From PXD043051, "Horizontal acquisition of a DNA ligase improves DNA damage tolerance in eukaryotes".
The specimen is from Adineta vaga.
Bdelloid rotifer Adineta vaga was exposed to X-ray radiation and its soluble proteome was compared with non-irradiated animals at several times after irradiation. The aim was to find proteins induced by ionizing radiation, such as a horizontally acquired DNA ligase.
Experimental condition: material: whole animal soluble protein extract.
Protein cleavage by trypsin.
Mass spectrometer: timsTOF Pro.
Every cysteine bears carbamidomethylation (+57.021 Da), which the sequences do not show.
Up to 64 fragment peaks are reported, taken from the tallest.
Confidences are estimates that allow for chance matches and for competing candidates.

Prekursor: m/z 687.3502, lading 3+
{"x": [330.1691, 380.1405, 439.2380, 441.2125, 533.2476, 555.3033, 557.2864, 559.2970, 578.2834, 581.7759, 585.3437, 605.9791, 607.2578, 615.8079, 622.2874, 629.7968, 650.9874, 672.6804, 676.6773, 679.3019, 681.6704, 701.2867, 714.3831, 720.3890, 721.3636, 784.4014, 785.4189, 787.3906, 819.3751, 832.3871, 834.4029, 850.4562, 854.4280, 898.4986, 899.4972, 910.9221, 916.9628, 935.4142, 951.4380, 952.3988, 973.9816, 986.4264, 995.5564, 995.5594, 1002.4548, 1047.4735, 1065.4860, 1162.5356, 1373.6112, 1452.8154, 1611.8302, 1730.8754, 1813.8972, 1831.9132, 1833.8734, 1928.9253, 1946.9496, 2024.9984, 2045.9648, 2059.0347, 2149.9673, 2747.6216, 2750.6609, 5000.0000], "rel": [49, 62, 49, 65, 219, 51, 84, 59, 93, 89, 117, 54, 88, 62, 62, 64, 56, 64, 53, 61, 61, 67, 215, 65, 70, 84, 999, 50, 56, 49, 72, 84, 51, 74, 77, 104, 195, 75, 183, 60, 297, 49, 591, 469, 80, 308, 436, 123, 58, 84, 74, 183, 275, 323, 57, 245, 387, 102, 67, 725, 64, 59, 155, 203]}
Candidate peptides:
- LDTYDKNTNPIAEFYKK 99%
Chemical formula: C94H142N22O30; Calculated mass: 2059.0262 Da; Error: +1.2 ppm; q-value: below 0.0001; Protein match: GTP:AMP phosphotransferase, mitochondrial (XAT740_LOCUS14113, A0A814I2B4); Residues: 172-188; Stretches of unproven order: D5-T8, F14-K17
Peak assignments:
330.1691  b3
533.2476  b9²⁺
555.3033  y9²⁺
581.7759  b10²⁺
585.3437  y4
629.7968  b11-NH3²⁺
681.6704  precursor-NH3³⁺
714.3831  y5
784.4014  y13²⁺
785.4189  y6
832.3871  b7-H2O
898.4986  y7
899.4972  y7 isotope
951.4380  b8
973.9816  y16²⁺
995.5564  y8
1047.4735  b9-H2O
1065.4860  b9
1162.5356  b10
1730.8754  y14
1813.8972  y15-H2O
1831.9132  y15
1928.9253  y16-H2O
1946.9496  y16